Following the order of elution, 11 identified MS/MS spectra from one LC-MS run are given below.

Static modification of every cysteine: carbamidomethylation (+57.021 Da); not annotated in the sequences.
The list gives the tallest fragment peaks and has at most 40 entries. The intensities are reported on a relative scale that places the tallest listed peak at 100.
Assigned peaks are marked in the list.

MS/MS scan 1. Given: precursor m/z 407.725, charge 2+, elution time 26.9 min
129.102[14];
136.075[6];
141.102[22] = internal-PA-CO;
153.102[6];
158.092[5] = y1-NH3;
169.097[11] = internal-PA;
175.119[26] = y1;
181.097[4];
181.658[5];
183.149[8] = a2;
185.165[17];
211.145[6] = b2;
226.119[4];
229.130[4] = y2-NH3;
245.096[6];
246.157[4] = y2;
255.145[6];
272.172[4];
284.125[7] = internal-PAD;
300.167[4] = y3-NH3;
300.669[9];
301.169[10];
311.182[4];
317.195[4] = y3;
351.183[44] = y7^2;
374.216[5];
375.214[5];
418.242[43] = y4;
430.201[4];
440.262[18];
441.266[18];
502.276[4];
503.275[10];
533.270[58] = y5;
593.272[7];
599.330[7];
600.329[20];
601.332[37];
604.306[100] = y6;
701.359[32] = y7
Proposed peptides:
* LPADTAAR (high)

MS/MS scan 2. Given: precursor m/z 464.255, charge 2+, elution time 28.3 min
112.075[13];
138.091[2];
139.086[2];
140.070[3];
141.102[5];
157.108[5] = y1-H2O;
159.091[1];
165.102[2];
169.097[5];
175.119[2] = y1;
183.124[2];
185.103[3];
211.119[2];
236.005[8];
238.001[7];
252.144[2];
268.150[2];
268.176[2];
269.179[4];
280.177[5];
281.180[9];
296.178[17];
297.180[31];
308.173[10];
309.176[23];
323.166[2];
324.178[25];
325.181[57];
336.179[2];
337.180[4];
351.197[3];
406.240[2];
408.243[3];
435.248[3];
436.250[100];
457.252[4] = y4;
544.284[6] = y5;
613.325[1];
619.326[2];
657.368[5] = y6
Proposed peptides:
* AAQLSPNAR (fairly high)

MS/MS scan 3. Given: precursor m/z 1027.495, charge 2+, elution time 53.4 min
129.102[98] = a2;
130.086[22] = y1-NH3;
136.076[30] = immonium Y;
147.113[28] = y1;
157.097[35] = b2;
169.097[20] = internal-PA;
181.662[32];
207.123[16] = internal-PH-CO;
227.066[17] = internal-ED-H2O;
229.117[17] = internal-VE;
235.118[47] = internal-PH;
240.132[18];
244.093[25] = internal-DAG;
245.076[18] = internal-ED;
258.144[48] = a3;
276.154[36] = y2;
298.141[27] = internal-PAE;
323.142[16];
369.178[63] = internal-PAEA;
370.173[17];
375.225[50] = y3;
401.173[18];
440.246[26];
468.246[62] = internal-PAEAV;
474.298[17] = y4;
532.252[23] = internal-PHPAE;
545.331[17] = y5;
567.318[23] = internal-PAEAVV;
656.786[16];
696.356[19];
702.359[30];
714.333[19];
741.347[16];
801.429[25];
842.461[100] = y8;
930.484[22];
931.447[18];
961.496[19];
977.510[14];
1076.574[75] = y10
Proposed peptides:
* GVEDAGGTYQPHPAEAVVEK (fairly high)

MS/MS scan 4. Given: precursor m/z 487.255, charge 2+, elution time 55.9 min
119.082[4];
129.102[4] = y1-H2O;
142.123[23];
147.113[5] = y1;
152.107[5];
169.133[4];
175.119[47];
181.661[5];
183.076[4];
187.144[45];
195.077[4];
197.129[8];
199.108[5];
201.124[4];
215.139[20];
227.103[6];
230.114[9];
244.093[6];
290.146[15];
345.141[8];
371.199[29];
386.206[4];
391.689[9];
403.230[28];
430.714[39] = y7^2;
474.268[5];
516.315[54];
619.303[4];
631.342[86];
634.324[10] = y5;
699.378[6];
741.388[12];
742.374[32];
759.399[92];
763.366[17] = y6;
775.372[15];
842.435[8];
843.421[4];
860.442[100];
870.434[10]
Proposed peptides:
* IPEEMNLK (fairly high)
Another precursor seems to contribute: ITQDLLDR, charge 2, m/z 487.27; its peaks: 175.119 (y1); 215.139 (b2); 290.146 (y2); 403.230 (y3); 516.315 (y4); 631.342 (y5); 759.399 (y6); 860.442 (y7)

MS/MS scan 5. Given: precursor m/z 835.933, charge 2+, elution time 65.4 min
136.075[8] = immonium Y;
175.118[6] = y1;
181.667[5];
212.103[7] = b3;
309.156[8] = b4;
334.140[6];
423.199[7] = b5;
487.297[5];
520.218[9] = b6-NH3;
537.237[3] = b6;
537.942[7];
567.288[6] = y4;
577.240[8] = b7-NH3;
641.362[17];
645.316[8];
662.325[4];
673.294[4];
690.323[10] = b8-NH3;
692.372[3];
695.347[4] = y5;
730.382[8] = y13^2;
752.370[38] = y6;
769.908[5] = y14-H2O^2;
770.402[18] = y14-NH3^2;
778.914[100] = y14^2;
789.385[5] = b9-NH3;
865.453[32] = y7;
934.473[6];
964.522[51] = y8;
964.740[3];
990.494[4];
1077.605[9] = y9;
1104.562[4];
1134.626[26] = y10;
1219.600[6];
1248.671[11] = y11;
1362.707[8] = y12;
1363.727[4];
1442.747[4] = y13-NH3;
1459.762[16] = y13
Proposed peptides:
* GGPPNNGIVLGQYQTR (high)

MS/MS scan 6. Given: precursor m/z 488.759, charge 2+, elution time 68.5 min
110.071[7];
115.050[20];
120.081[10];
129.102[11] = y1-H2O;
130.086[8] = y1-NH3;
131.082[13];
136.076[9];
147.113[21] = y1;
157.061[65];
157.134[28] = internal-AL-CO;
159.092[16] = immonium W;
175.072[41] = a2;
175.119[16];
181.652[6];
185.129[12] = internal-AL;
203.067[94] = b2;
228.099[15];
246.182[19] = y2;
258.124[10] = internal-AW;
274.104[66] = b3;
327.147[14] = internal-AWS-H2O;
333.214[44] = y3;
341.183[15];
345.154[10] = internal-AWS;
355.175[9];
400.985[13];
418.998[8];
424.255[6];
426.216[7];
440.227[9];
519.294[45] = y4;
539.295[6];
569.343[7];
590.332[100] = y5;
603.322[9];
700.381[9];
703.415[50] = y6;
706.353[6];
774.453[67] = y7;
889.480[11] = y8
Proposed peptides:
* SDALAWSVK (high)

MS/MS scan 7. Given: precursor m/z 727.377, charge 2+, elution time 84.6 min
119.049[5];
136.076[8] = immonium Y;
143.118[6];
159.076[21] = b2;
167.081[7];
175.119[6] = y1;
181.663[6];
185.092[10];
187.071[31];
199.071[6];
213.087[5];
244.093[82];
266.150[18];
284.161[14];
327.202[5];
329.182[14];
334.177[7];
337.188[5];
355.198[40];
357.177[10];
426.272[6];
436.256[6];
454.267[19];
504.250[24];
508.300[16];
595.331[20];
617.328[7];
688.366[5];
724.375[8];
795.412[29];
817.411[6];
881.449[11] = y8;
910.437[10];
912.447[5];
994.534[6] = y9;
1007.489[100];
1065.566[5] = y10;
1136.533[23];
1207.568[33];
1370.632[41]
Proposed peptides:
* ASVMALSYVAQSAR (fairly high)
Another precursor seems to contribute: DAGLPSVAVYAEPDAESPHVR, charge 3, m/z 727.36; its peaks: 187.071 (b2); 244.093 (b3); 357.177 (b4); 508.300 (y4); 595.331 (y5); 724.375 (y6); 795.412 (y7); 910.437 (y8); 1007.489 (y9); 1136.533 (y10); 1207.568 (y11); 1370.632 (y12)

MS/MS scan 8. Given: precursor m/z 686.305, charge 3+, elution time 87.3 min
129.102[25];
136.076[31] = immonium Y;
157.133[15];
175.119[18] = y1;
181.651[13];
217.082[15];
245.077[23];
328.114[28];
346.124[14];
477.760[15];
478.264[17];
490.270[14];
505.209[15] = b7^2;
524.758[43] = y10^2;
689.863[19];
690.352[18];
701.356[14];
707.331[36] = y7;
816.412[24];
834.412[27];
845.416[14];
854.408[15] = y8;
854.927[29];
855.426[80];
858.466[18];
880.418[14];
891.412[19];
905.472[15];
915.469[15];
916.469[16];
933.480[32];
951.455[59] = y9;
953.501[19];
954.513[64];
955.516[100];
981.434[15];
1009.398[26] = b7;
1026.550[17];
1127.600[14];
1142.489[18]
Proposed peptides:
* YM[+15.9949]HHYNFPPFSTGETGR (fairly high)

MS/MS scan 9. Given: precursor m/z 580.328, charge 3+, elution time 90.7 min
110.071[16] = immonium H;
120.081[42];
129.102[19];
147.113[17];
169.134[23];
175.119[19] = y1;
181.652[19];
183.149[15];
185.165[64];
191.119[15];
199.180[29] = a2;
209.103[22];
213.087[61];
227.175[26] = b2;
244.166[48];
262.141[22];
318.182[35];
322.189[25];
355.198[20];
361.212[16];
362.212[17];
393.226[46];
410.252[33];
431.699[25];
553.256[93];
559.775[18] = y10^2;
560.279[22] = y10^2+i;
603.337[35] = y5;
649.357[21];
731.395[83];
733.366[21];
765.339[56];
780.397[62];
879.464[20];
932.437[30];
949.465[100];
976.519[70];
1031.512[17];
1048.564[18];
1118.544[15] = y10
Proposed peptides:
* LLAPLLPEM[+15.9949]AAPPHPR (fairly high)
Another precursor seems to contribute: HAIACPDPVMYLEPK, charge 3, m/z 580.95; its peaks: 147.113 (y1); 209.103 (b2); 244.166 (y2); 322.189 (b3); 393.226 (b4); 553.256 (b5); 649.357 (y5); 765.339 (b7); 780.397 (y6); 879.464 (y7); 976.519 (y8)

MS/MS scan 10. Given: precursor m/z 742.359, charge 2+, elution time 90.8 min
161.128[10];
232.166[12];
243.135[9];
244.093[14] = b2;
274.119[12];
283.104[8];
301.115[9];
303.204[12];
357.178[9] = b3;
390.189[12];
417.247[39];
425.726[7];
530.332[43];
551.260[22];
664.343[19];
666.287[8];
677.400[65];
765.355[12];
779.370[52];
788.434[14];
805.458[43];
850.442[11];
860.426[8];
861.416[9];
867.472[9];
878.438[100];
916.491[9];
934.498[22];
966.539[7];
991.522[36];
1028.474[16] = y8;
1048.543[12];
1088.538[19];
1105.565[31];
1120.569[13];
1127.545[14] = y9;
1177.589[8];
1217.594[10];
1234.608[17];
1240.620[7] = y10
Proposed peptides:
* NELVDTTEMYLR (fairly high)

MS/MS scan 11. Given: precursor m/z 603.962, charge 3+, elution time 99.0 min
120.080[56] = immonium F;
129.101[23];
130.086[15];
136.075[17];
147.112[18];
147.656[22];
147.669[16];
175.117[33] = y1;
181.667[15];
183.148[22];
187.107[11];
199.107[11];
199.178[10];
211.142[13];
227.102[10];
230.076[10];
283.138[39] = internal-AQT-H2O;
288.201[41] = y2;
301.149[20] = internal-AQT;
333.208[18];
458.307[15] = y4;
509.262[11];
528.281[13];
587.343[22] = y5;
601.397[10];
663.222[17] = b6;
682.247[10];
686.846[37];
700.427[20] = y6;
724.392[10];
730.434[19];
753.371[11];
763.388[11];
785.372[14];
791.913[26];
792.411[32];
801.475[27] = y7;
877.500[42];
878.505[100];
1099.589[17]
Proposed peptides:
* TM[+15.9949]DSPDFAQTIEVAIR (fairly high)
Another precursor seems to contribute: GDGVFETLLVR, charge 2, m/z 603.33; its peaks: 230.076 (b3); 601.397 (y5); 730.434 (y6); 877.500 (y7)

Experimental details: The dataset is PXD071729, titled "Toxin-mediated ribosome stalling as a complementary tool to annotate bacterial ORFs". Sample from Mycobacterium tuberculosis H37Rv. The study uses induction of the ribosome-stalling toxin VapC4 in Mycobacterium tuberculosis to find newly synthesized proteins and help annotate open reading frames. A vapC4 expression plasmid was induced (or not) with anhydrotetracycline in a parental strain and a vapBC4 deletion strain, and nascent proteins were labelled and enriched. Digestion protease: trypsin. The instrument was Orbitrap Eclipse.